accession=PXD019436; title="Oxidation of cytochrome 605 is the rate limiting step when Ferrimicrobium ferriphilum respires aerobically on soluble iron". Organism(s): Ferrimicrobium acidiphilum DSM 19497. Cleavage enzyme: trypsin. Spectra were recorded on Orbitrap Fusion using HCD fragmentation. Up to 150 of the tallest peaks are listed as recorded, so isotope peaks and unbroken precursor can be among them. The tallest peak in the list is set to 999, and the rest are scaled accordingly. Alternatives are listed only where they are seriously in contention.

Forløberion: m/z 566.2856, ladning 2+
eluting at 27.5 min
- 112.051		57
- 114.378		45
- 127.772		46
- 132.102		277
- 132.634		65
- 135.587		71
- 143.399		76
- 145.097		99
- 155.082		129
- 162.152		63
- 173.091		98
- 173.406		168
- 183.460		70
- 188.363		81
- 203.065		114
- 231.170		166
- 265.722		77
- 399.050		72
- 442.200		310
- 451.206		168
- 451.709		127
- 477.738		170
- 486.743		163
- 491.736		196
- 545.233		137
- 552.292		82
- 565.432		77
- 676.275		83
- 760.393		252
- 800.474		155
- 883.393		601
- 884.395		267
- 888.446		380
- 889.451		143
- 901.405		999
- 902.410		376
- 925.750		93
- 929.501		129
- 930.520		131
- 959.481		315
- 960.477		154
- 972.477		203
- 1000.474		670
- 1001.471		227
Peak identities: y1 at 132.102 | y2 at 231.170 | y8 at 800.474 | y9 at 929.501 | b2 at 203.065 | b5 at 545.233 | b9 at 901.405 | b9 2+ at 451.206 | b10 at 1000.474 | b9-H2O at 883.393 | b9-H2O 2+ at 442.200 | b10-H2O 2+ at 491.736 | a10 at 972.477 | b9 2+ 13C at 451.709 | b9-H2O 13C at 884.395 | b9 13C at 902.410 | b10 13C at 1001.471
Ranking:
#1 DSEGRPTGTVL - 99%
Chemical formula: C46H78N14O19
Mass error: -0.1 ppm
Explained intensity: 61%
Bond coverage: 5 of 10
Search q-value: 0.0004
Protein's organism: Ferrimicrobium acidiphilum
Termini: one end was not made by the enzyme